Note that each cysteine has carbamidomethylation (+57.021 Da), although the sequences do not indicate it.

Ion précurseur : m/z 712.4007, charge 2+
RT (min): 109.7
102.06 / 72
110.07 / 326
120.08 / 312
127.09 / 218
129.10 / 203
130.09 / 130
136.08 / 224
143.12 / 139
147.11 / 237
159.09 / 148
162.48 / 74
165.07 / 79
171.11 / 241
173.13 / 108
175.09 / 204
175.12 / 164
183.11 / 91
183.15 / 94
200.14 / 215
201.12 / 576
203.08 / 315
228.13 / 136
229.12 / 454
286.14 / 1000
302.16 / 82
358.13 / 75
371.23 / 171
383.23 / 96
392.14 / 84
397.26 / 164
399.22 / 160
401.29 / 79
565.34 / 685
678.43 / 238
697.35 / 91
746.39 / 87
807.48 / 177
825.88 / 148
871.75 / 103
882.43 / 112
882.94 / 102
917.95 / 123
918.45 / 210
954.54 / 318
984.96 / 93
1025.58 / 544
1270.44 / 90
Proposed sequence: DLGLAFEIPAHIK (99%)
Formula: C67H106N16O18
Mass error: -0.2 ppm
Backbone bonds with an ion: 9 of 12
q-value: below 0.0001
Organism: Mus musculus
Residues whose order the peaks leave open: D1-L2, P9-A10, H11-I12
Annotation:
102.06 / 72 "Imm-E"
110.07 / 326 "Imm-H"
120.08 / 312 "Imm-F"
127.09 / 218 "?"
129.10 / 203 "y1-H2O"
130.09 / 130 "y1-NH3"
136.08 / 224 "?"
143.12 / 139 "int. LG-CO"
147.11 / 237 "y1"
159.09 / 148 "?"
162.48 / 74 "?"
165.07 / 79 "?"
171.11 / 241 "int. LG"
173.13 / 108 "?"
175.09 / 204 "?"
175.12 / 164 "?"
183.11 / 91 "?"
183.15 / 94 "?"
200.14 / 215 "?"
201.12 / 576 "a2"
203.08 / 315 "?"
228.13 / 136 "?"
229.12 / 454 "b2"
286.14 / 1000 "b3"
302.16 / 82 "?"
358.13 / 75 "?"
371.23 / 171 "a4"
383.23 / 96 "?"
392.14 / 84 "?"
397.26 / 164 "y3"
399.22 / 160 "b4"
401.29 / 79 "?"
565.34 / 685 "y5"
678.43 / 238 "y6"
697.35 / 91 "?"
746.39 / 87 "?"
807.48 / 177 "y7"
825.88 / 148 "?"
871.75 / 103 "?"
882.43 / 112 "?"
882.94 / 102 "?"
917.95 / 123 "?"
918.45 / 210 "?"
954.54 / 318 "y8"
984.96 / 93 "?"
1025.58 / 544 "y9"
1270.44 / 90 "?"

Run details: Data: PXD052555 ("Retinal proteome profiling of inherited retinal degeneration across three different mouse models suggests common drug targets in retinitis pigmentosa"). The specimen is from Mus musculus. Sample conditions: material: retina; genotype: wild type; health: healthy; time: postnatal day 38; setting: dark rearing to postnatal day 28, then cyclic light rearing for 9 days; sex: female. Digestion was done with trypsin. The measurements used Q Exactive as the mass spectrometer and HCD for fragmentation.